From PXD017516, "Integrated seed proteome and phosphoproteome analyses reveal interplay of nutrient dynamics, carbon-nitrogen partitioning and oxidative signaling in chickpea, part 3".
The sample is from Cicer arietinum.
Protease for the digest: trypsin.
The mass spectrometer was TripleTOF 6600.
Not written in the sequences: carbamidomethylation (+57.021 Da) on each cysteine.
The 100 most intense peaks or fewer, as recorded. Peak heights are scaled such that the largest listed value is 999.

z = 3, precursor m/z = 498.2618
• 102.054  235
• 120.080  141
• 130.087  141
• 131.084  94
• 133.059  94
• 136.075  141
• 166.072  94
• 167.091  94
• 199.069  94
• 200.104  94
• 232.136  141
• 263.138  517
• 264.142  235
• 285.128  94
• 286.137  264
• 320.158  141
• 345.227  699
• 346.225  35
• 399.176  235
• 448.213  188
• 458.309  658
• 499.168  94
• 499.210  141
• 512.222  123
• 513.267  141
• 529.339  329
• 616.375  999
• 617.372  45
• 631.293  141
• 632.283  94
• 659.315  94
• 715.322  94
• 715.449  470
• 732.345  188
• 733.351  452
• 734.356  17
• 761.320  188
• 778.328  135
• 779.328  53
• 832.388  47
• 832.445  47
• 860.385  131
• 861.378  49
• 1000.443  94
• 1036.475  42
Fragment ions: y2 +GR (232.136), y3 +L (345.227), y4 +L (458.309), y5 +A (529.339), y6 +S (616.375), y7 +V (715.449), b4 (448.213), b7 +NSE (778.328), b6-H2O (631.293), b7-NH3 (761.320), b8-NH3 (860.385), internal-QA (200.104), E immonium (102.054), F immonium (120.080), b7 isotope (779.328)
Candidates, best first:
* FTQANSEVSALLGR (very strong)
Modified residues: none; Precursor mass error: -3.1 ppm; Share of listed intensity explained: 53%; Bond coverage: 7 of 13; Neutral mass: 1491.764 Da